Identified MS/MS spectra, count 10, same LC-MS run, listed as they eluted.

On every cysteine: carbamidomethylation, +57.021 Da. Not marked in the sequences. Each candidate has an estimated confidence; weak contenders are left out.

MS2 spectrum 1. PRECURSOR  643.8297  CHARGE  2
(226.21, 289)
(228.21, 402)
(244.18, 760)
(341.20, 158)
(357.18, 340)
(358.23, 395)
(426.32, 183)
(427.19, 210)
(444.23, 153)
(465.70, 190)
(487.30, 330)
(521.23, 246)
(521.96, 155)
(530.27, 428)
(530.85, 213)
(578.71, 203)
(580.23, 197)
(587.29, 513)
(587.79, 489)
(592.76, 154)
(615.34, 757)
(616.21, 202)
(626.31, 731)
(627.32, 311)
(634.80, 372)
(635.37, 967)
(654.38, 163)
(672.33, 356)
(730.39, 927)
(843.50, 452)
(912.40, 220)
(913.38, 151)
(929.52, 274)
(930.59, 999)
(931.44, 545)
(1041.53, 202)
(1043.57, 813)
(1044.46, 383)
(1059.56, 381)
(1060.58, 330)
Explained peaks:
930.59: y8
730.39: y6
1043.57: b9
244.18: y2
615.34: y5
931.44: y8 isotope
587.29: y10^2+
843.50: y7
530.27: y9^2+
228.21: b2
358.23: y3
1044.46: b9 isotope
1059.56: y9
634.80: precursor-H2O^2+
672.33: b6
357.18: b3
487.30: y4
226.21: y2-H2O
929.52: b8
912.40: b8-NH3
427.19: b4-NH3
1041.53: y9-H2O
616.21: y5 isotope
465.70: y8^2+ or b8^2+
426.32: b4-H2O
654.38: b6-H2O
341.20: y3-NH3
444.23: b4
913.38: b8-NH3 isotope
Proposed peptide: INESIDKENPK
How sure: 0.99
Precursor neutral mass: 1285.645 Da

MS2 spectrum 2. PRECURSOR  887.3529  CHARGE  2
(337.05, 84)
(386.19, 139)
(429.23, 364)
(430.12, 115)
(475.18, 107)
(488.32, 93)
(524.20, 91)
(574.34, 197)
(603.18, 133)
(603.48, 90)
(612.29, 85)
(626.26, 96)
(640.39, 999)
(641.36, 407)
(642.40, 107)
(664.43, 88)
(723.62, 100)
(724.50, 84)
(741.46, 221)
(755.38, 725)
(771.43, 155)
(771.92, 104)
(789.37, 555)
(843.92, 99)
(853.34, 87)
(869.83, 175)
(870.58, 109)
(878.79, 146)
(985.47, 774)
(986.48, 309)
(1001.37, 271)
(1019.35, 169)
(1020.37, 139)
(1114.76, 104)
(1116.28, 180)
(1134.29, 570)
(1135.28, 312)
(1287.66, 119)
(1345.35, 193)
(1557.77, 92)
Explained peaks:
640.39: y7
985.47: y10
755.38: y8
1134.29: b11
789.37: b8
641.36: y7 isotope
429.23: y5
1135.28: b11 isotope
986.48: y10 isotope
1001.37: b10-H2O
1345.35: b13
1116.28: b11-H2O
1019.35: b10
1020.37: b10 isotope
603.18: b6
430.12: y5 isotope
488.32: b5
Proposed peptide: AADDDDGETEDPNPGGAK
How sure: 0.90
Precursor neutral mass: 1772.691 Da

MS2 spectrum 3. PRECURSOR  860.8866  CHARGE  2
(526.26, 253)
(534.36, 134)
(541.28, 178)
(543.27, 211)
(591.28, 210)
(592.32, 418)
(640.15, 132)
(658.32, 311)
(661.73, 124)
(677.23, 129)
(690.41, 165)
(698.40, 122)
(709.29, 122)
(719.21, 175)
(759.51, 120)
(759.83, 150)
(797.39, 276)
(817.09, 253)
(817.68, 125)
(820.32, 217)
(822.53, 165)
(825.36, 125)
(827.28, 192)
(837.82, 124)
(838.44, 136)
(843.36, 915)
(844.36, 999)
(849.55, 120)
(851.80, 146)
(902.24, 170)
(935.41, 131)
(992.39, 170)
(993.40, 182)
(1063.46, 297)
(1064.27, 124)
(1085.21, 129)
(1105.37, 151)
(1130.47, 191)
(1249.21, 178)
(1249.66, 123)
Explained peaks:
658.32: b7
1063.46: y12
820.32: y9
543.27: b6
591.28: y7
1130.47: b12
719.21: y8
992.39: y11
851.80: precursor-H2O^2+
534.36: y6
935.41: y10
1064.27: y12 isotope
1249.66: y14
Proposed peptide: LASAEADAGDTQGGSGASR
How sure: 0.99
Precursor neutral mass: 1719.759 Da

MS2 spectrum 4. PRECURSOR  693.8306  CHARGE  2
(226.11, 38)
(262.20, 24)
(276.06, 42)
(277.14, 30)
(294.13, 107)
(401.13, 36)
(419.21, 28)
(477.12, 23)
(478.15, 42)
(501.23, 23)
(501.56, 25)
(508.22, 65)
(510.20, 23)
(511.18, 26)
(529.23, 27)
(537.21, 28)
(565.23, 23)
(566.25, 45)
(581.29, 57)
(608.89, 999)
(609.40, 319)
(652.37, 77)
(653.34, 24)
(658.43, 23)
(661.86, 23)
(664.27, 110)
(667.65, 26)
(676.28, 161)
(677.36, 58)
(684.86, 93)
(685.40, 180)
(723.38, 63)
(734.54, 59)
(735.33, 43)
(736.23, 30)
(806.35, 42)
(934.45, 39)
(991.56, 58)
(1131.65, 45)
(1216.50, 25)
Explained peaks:
608.89: y13^2+
664.27: y6
684.86: precursor-H2O^2+
652.37: b8
723.38: b9
991.56: y11
581.29: b7
478.15: y4
806.35: y8
934.45: y10
1216.50: y13
653.34: b8 isotope
262.20: y2
510.20: b6
Proposed peptide: GLPQGGAAAGESESR
How sure: 0.99
Precursor neutral mass: 1385.647 Da

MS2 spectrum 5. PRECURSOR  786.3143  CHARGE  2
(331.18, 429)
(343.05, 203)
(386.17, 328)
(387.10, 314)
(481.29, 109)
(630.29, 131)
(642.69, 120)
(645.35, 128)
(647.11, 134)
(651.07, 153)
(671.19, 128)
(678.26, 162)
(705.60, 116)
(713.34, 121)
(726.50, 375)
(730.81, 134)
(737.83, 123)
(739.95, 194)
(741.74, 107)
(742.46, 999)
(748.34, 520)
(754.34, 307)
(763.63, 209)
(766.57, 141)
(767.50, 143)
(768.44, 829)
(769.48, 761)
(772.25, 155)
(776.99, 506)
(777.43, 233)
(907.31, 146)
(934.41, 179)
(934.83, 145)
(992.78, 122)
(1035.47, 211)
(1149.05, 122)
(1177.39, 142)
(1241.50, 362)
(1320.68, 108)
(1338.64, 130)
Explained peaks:
748.34: y7
776.99: precursor-H2O^2+
331.18: y3
1241.50: b11
1035.47: y9
934.41: y8
907.31: b8-H2O
630.29: y6-NH3
Proposed peptide: M[+15.9949]GGDCTWTGCVPSK
How sure: 0.90
Precursor neutral mass: 1570.614 Da

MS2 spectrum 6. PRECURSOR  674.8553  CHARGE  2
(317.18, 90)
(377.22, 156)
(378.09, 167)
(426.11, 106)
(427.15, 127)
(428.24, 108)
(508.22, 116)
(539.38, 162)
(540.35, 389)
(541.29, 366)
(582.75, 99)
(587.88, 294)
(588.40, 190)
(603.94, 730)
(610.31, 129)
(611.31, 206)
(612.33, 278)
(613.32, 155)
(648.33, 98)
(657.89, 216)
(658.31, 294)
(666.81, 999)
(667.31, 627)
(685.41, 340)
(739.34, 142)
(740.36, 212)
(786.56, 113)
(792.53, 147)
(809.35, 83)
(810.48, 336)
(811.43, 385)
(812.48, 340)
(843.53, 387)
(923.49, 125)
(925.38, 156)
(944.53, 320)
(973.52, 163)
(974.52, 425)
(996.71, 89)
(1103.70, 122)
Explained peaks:
540.35: y4
810.48: y7
611.31: y5
539.38: b6
377.22: y3
792.53: b9-NH3 or y7-H2O
739.34: y6
610.31: b7
923.49: y8
809.35: b9
Proposed peptide: GSPLALAQAYETK
How sure: 0.99
Precursor neutral mass: 1347.696 Da

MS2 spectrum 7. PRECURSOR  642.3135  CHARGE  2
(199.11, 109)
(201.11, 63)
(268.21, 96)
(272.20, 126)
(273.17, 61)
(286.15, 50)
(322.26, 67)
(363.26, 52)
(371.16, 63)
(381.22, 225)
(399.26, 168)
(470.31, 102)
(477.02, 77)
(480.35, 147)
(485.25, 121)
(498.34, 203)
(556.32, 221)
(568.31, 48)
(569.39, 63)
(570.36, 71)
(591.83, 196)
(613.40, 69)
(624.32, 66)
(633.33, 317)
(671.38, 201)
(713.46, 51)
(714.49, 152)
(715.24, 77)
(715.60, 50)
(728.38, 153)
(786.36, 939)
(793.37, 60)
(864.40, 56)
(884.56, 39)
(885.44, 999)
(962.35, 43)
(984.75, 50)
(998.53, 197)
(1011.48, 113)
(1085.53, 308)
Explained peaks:
885.44: y7
786.36: y6
633.33: precursor-H2O^2+
1085.53: y9
381.22: b4-H2O
556.32: y4
498.34: b5
671.38: y5
998.53: y8
591.83: y10^2+
399.26: b4
728.38: b7
480.35: b5-H2O
485.25: y3
199.11: b2
470.31: a5
268.21: b3-H2O
613.40: b6
322.26: y2
371.16: a4
286.15: b3
962.35: b9
Proposed peptide: TPSLVDDAYFR
How sure: 0.99
Precursor neutral mass: 1282.612 Da

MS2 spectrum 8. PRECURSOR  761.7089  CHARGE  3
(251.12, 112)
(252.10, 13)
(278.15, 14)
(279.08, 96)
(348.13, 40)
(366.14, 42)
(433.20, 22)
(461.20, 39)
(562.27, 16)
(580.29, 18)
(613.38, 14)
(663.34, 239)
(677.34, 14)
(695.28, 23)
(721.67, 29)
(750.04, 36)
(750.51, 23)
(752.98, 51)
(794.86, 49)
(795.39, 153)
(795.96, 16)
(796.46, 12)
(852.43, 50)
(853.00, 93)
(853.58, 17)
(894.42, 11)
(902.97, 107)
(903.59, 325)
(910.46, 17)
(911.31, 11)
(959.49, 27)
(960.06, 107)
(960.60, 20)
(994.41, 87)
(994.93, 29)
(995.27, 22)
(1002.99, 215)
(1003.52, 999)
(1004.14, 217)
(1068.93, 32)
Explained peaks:
663.34: y19-H2O^3+ or y19-NH3^3+
1002.99: y19^2+
795.39: y15^2+
251.12: a2
902.97: y17^2+
279.08: b2
852.43: y16^2+
366.14: b3
461.20: b4-H2O
959.49: y18^2+
695.28: b6
580.29: b5
Proposed peptide: FMSLTDPSVLGEGETAKLEMK
How sure: 0.90
Precursor neutral mass: 2282.105 Da

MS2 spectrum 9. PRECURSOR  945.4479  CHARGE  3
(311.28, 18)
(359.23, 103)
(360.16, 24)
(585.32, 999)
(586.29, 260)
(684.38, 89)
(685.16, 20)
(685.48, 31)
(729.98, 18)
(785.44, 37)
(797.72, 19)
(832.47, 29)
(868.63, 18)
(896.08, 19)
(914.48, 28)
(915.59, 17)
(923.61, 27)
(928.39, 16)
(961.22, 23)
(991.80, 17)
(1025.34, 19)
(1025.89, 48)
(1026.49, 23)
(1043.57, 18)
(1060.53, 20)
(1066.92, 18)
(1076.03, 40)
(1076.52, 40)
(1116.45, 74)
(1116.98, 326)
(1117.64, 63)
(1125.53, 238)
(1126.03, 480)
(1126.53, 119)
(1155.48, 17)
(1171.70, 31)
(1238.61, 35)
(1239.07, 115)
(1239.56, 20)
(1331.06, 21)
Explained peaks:
585.32: y5
586.29: y5 isotope
1125.53: b20^2+
1239.07: b22^2+
359.23: y3
684.38: y6
1116.45: b20-H2O^2+
1076.03: b19^2+
785.44: y7
1171.70: y10
832.47: b15^2+
914.48: y8
360.16: y3 isotope
1026.49: y9-NH3
961.22: b17^2+
915.59: y8 isotope
Proposed peptide: LGEVEAAKEEYEAMLQEETVPEPSR
How sure: 0.90
Precursor neutral mass: 2833.322 Da

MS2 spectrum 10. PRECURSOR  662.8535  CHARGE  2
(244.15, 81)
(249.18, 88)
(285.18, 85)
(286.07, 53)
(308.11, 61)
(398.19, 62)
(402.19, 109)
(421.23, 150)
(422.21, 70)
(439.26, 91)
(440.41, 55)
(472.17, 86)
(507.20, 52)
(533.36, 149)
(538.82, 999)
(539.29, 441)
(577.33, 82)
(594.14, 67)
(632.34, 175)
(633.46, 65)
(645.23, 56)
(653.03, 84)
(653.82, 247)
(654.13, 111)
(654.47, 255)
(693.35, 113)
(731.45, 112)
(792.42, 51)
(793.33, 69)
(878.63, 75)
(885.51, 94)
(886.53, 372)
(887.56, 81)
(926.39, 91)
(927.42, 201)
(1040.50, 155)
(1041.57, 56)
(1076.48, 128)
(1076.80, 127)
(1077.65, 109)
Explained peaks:
538.82: y9^2+
653.82: precursor-H2O^2+
632.34: y5
533.36: y4
1076.48: y9
693.35: b6
731.45: y6
402.19: y3
249.18: b2
878.63: y7
594.14: b5
633.46: y5 isotope
792.42: b7
Proposed peptide: FTPTFVVMNLR
How sure: 0.99
Precursor neutral mass: 1323.692 Da

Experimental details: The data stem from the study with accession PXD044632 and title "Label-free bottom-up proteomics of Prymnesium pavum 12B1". Sample origin: Prymnesium parvum. Digestion of the proteins employed trypsin. The peptide ions were fragmented by CID; the mass spectrometer was Orbitrap Fusion. Fragment m/z values are accurate only to about 0.5.